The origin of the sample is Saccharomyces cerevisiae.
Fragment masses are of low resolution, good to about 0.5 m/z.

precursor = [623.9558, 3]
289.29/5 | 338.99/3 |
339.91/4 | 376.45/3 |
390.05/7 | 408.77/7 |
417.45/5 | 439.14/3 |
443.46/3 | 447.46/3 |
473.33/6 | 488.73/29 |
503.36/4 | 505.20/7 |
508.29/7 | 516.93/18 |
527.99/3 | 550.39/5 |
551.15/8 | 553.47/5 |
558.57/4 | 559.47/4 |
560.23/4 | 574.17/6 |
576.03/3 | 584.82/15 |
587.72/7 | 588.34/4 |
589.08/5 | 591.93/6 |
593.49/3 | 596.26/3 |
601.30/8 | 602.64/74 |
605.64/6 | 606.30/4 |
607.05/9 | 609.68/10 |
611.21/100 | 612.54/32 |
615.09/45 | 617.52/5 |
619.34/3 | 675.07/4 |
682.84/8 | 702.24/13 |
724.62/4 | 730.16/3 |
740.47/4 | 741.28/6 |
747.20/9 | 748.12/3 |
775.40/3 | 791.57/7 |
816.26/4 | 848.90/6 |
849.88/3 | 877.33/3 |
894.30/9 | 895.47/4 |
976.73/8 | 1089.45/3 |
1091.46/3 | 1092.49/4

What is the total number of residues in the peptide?
A total of 13 residues.

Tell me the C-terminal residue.
It is arginine (R).

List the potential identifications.
[TMT6plex]-AC[Carbamidomethyl]LQNC[Carbamidomethyl]FQNDTNR
Chance of being right: 99%

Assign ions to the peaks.
* 390.05 = y3+
* 488.73 = b6++
* 505.20 = y4+
* 574.17 = b3+
* 584.82 = y9++
* 702.24 = b4+
* 747.20 = y6+
* 748.12 = y6+ M+1
* 816.26 = b5+
* 894.30 = y7+
* 895.47 = y7+ M+1

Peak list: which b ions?
b3, b4, b5 and b6.